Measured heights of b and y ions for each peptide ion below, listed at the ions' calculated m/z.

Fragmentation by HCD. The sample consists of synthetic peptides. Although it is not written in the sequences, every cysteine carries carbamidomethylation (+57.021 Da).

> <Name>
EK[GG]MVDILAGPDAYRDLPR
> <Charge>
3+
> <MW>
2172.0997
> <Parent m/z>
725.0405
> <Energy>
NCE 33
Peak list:
175.119:100 <y1>
272.172:60 <y2>
372.188:90 <b2>
385.256:300 <y3>
410.227:10 <y6²⁺>
445.746:240 <y7²⁺>
500.283:30 <y4>
503.228:70 <b3>
551.786:50 <y9²⁺>
580.296:290 <y10²⁺>
615.815:360 <y11²⁺>
672.357:509 <y12²⁺>
728.899:579 <y13²⁺>
786.412:859 <y14²⁺>
835.947:739 <y15²⁺>
890.484:60 <y7>
901.467:999 <y16²⁺>
1159.585:20 <y10>
1230.623:20 <y11>

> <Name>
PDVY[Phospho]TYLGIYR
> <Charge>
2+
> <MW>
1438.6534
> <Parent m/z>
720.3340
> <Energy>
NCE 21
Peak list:
175.119:350 <y1>
213.087:500 <b2>
312.155:480 <b3>
338.182:689 <y2>
451.266:70 <y3>
508.288:999 <y4>
555.185:400 <b4>
614.294:500 <y9²⁺>
621.372:350 <y5>
656.233:70 <b5>
671.808:180 <y10²⁺>
784.435:300 <y6>
819.296:180 <b6>
885.483:509 <y7>
932.380:480 <b7>
989.402:120 <b8>
1102.486:340 <b9>
1128.513:629 <y8>
1227.581:410 <y9>
1265.549:190 <b10>
1342.608:230 <y10>

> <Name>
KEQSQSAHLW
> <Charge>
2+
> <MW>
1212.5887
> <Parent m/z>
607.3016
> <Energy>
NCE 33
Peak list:
205.097:220 <y1>
258.145:40 <b2>
318.181:240 <y2>
371.188:10 <y6²⁺>
386.203:30 <b3>
448.715:999 <b8²⁺>
455.240:120 <y3>
473.235:10 <b4>
505.257:180 <b9²⁺>
526.277:30 <y4>
601.294:20 <b5>
613.309:50 <y5>
688.326:20 <b6>
741.368:70 <y6>
759.363:290 <b7>
828.400:50 <y7>
896.422:160 <b8>
956.458:40 <y8>
1009.506:20 <b9>
1085.501:50 <y9>

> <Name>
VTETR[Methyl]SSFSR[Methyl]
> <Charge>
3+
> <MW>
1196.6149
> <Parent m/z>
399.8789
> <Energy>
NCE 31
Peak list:
189.135:70 <y1>
201.123:30 <b2>
276.167:20 <y2>
384.212:10 <y6²⁺>
423.235:20 <y3>
434.735:340 <y7²⁺>
499.257:380 <y8²⁺>
510.267:40 <y4>
549.781:999 <y9²⁺>
597.299:100 <y5>

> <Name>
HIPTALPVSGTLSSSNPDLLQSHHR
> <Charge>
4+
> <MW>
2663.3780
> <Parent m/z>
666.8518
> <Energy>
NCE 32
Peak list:
175.119:150 <y1>
251.150:500 <b2>
312.178:137 <y2>
317.190:87 <b6²⁺>
365.716:225 <b7²⁺>
415.250:25 <b8²⁺>
445.751:50 <y7²⁺>
449.237:75 <y3>
458.766:25 <b9²⁺>
520.288:312 <b5>
536.269:187 <y4>
551.791:262 <y9²⁺>
608.813:87 <y10²⁺>
633.372:999 <b6>
652.329:137 <y11²⁺>
664.327:225 <y5>
678.012:37 <y19³⁺>
695.845:200 <y12²⁺>
739.361:587 <y13²⁺>
777.411:162 <y6>
781.912:25 <b16²⁺>
795.903:162 <y14²⁺>
829.493:125 <b8>
846.427:62 <y15²⁺>
874.937:162 <y16²⁺>
890.495:137 <y7>
918.453:325 <y17²⁺>
967.988:62 <y18²⁺>
973.547:37 <b10>
1005.522:50 <y8>
1016.514:37 <y19²⁺>
1074.594:50 <b11>
1102.575:300 <y9>
1216.618:50 <y10>
1303.650:37 <y11>
1477.714:37 <y13>